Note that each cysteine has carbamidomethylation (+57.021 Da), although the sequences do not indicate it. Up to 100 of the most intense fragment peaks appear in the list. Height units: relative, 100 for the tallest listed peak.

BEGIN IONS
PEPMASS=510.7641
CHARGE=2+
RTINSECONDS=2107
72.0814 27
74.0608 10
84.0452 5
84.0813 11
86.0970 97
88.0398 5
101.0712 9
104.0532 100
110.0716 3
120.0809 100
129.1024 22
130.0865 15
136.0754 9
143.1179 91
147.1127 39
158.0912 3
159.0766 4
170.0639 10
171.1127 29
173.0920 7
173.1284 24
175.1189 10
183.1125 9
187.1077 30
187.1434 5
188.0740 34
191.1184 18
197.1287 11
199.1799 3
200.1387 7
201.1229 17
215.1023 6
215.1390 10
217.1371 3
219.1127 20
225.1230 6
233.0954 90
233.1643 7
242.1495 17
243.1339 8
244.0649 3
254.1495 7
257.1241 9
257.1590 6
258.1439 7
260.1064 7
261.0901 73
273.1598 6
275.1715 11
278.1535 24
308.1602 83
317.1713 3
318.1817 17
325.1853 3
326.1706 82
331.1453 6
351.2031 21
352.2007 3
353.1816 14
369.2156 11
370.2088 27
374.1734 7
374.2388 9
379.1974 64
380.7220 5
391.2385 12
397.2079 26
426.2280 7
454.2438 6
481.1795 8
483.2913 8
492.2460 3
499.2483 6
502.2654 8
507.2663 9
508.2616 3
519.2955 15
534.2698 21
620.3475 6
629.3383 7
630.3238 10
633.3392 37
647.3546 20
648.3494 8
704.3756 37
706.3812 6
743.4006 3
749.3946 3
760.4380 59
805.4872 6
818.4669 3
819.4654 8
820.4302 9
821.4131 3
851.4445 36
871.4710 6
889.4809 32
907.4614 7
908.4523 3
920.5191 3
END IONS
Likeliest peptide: MELQQIMK (prob. 99%)
Formula: C43H77N11O13S2 | Theoretical neutral mass: 1019.5144 Da | Intensity explained: 37% | Bond coverage: 7 of 7 | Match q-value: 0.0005 | Source protein: glutamine--fructose-6-phosphate transaminase (isomerizing) (PSYICH_LOCUS6960, A0A9P0CR96) | Position in protein: 319-326 | Precursor neutral mass: 1019.514 Da
Assignments: 84.0452 = E-H2O immonium; 84.0813 = K-NH3 immonium; 86.0970 = L/I immonium; 101.0712 = Q immonium; 104.0532 = M immonium; 129.1024 = y1-H2O; 130.0865 = y1-NH3; 147.1127 = y1; 233.0954 = a2; 261.0901 = b2; 278.1535 = y2; 370.2088 = internal LQQ; 374.1734 = b3; 380.7220 = y6(2+); 391.2385 = y3; 483.2913 = internal LQQI; 499.2483 = internal ELQQ; 502.2654 = y4-NH3; 519.2955 = y4; 630.3238 = y5-NH3; 647.3546 = y5; 760.4380 = y6; 871.4710 = y7-H2O; 889.4809 = y7
Likely also present: LSAELGQFR, charge 2, m/z 510.78; its peaks: 175.1189 = y1; 201.1229 = b2; 507.2663 = y4; 620.3475 = y5; 749.3946 = y6; 820.4302 = y7; 907.4614 = y8

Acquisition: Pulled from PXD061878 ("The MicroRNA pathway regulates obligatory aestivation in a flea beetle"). Species of origin: Psylliodes chrysocephalus. Recorded for this sample: material: whole body, adult females (pool of 4). Protease for the digest: trypsin. For these measurements the instrument was Q Exactive and fragmentation was done by HCD.